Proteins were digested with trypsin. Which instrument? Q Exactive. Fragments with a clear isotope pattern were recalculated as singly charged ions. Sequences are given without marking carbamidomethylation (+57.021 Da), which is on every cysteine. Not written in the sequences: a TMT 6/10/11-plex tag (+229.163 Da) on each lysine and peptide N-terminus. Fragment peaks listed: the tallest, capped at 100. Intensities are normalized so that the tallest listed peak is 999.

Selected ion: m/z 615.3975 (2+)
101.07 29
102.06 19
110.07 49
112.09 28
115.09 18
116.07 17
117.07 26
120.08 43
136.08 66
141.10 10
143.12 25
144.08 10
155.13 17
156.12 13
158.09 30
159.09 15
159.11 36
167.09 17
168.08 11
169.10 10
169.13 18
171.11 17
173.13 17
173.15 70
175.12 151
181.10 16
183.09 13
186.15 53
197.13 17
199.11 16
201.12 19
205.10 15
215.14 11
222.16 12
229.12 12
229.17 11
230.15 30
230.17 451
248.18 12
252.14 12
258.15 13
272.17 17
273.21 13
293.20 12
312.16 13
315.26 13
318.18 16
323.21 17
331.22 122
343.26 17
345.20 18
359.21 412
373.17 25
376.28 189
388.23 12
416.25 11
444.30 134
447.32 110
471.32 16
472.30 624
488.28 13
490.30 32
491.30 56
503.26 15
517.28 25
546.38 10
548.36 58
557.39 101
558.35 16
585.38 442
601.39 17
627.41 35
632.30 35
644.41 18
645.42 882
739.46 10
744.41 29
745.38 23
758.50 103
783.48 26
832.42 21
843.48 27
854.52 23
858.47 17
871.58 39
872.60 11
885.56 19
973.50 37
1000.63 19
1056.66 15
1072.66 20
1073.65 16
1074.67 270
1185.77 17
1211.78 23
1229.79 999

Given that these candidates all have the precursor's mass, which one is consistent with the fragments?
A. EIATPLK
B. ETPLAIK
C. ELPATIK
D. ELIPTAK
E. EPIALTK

Pick D, ELIPTAK. Matched b and y ion counts: 6 for A, 4 for B, 7 for C, 12 for D and 5 for E.

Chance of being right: 0.98
Peak assignments: y1 +K at 376.28 | y2 +A at 447.32 | y3 +T at 548.36 | y4 +P at 645.42 | y4^2+ at 323.21 | y5 +I at 758.50 | y6 +L at 871.58 | b1 +E at 359.21 | b2 +L at 472.30 | b3 +I at 585.38 | b5 +PT at 783.48 | b6 +A at 854.52 | y4-H2O at 627.41 | a1 at 331.22 | a2 at 444.30 | a3 at 557.39 | p at 1229.79 | int PT-CO at 171.11 | int PT-H2O at 181.10 | int PT at 199.11 | imm E at 102.06 | cleaved tag at 230.17